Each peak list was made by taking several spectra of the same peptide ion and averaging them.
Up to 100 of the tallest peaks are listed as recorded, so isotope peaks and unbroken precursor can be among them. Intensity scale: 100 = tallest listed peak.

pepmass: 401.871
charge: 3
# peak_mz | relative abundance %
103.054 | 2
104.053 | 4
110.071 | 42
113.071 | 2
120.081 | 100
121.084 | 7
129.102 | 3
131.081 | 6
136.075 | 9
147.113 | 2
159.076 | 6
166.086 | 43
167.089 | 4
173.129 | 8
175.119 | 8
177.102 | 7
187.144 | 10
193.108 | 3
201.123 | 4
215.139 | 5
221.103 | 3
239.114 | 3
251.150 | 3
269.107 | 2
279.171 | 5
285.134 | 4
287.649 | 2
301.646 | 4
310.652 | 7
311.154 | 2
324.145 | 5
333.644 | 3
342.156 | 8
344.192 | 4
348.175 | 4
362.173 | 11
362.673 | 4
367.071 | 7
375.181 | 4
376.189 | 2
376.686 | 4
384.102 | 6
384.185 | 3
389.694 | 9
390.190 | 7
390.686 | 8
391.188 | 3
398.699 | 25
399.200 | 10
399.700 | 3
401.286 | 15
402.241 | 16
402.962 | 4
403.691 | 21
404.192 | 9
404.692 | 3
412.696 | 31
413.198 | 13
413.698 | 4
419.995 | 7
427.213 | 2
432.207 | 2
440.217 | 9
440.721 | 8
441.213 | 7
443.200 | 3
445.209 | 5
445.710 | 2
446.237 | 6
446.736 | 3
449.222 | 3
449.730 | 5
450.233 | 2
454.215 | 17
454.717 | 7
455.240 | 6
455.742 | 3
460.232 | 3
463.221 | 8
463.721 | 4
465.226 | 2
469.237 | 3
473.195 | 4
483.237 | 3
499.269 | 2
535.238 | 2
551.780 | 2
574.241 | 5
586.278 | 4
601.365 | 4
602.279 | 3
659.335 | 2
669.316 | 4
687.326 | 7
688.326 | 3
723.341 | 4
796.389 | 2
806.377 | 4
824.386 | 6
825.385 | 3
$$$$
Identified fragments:
166.086: y1
279.171: y2
449.730: y7 2+
551.780: y9 2+
159.076: b2
443.200: b4
574.241: b5
687.326: b6
824.386: b7
412.696: b7 2+
463.221: b8 2+
499.269: y4-H2O
669.316: b6-H2O
806.377: b7-H2O
403.691: b7-H2O 2+
454.215: b8-H2O 2+
131.081: a2
659.335: a6
796.389: a7
187.144: TL-CO internal
215.139: TL internal
221.103: HT-H2O internal
239.114: HT internal
251.150: LH internal
269.107: HM internal
285.134: FH internal
342.156: GFH internal
473.195: GFHM internal
483.237: MLHT internal
104.053: imm M
110.071: imm H
120.081: imm F
121.084: imm F M+1
167.089: y1 M+1
404.192: b7-H2O 2+ M+1
404.692: b7-H2O 2+ M+2
413.198: b7 2+ M+1
413.698: b7 2+ M+2
450.233: y7 2+ M+1
454.717: b8-H2O 2+ M+1
463.721: b8 2+ M+1
688.326: b6 M+1
825.385: b7 M+1
Hits: {"TGFHMLHTLF": "near certain, 99%"}
PTMs: none
Molecular formula: C57H82N14O13S
Monoisotopic mass: 1202.5906 Da
Backbone bonds with an ion: 9 of 9
Taxon: Escherichia coli

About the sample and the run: The sample was sourced from Escherichia coli. Fragmented by HCD.